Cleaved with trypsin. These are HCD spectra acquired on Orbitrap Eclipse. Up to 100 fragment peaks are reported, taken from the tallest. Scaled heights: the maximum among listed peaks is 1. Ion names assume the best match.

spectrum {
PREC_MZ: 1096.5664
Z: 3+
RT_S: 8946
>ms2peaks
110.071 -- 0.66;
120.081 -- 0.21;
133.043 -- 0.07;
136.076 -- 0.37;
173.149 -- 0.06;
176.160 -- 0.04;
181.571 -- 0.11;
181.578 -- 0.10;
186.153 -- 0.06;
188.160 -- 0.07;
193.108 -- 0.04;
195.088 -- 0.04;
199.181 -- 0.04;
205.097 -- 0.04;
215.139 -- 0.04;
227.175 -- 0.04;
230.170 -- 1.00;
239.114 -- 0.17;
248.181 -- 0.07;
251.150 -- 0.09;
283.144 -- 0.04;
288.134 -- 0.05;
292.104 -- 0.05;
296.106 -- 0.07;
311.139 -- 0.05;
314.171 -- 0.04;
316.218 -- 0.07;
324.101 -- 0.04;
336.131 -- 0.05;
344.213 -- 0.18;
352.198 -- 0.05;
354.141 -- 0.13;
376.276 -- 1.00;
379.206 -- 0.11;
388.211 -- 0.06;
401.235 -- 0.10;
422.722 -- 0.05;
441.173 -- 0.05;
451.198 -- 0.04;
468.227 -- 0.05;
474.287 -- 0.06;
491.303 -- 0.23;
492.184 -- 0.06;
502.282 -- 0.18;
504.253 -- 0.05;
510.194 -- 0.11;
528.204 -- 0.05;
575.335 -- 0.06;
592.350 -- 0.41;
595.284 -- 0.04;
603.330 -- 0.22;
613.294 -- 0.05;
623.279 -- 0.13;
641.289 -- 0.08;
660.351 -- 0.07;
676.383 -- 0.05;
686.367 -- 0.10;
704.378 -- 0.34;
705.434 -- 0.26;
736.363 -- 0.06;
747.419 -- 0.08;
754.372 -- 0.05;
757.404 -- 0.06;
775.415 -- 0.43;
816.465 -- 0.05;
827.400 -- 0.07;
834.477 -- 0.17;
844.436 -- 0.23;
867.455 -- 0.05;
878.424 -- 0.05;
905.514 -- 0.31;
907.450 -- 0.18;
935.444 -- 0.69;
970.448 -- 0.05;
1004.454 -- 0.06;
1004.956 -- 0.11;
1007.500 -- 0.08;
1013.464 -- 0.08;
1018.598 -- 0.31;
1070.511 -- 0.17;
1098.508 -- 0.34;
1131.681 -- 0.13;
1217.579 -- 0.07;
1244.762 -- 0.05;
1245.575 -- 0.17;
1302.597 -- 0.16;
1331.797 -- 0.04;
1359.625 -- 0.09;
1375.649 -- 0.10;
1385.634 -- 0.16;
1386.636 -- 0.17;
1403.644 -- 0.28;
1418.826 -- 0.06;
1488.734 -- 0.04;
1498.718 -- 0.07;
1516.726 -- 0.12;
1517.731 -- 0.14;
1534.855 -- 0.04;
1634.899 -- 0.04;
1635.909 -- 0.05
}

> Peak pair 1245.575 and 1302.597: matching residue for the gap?
They sit 57.022 apart, and that matches glycine (G) (residue mass 57.021).

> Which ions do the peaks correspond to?
230.170 -> tag ion, 376.276 -> y1, 935.444 -> b7, 110.071 -> imm. H, 775.415 -> b6, 592.350 -> y3, 136.076 -> imm. Y, 704.378 -> b5, 1098.508 -> b8, 905.514 -> y6, 1018.598 -> y7, 1403.644 -> b11, 705.434 -> y4, 491.303 -> y2, 603.330 -> b4, 120.081 -> imm. F, 907.450 -> a7, 344.213 -> b1, 502.282 -> b3, 834.477 -> y5, 1386.636 -> b11-H2O isotope, 239.114 -> int(HT), 1070.511 -> a8, 1245.575 -> b9, 1302.597 -> b10, 1385.634 -> b11-H2O, 1517.731 -> b12 isotope, 1131.681 -> y8, 354.141 -> int(HTD), 1516.726 -> b12, 686.367 -> b5-H2O, 1375.649 -> a11, 401.235 -> b2, 251.150 -> int(IH), 1013.464 -> b17-H2O++, 747.419 -> a6, 133.043 -> imm. C(cam), 316.218 -> a1, 1498.718 -> b12-H2O, 1217.579 -> a9, 827.400 -> b13++, 296.106 -> int(C(+57.02)Y-CO), 757.404 -> b6-H2O, 575.335 -> a4, 474.287 -> a3, 1418.826 -> y11, 336.131 -> int(HTD-H2O), 1635.909 -> y13 isotope, 352.198 -> int(TIH), 441.173 -> int(HTDS), 1244.762 -> y9, 676.383 -> a5, 816.465 -> y5-H2O, 311.139 -> int(YF), 1488.734 -> a12, 283.144 -> int(YF-CO), 205.097 -> int(FG), 324.101 -> int(C(+57.02)Y), 1634.899 -> y13, 314.171 -> int(LAE), 227.175 -> int(LI), 215.139 -> int(TI), 1331.797 -> y10, 199.181 -> int(LI-CO)

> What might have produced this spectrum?
#1 (+229.16)-NGTTTAC(+57.02)YFGTIHTDSSLILAEITDK(+229.16), 0.99

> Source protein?
Guanine deaminase (Gda, Q9R111), residues 134 to 159 (shared; other genes: 1).

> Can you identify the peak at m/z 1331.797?
The ion y10 gives the peak at m/z 1331.797; it corresponds to the last 10 residues (SLILAEITDK), charge 1+.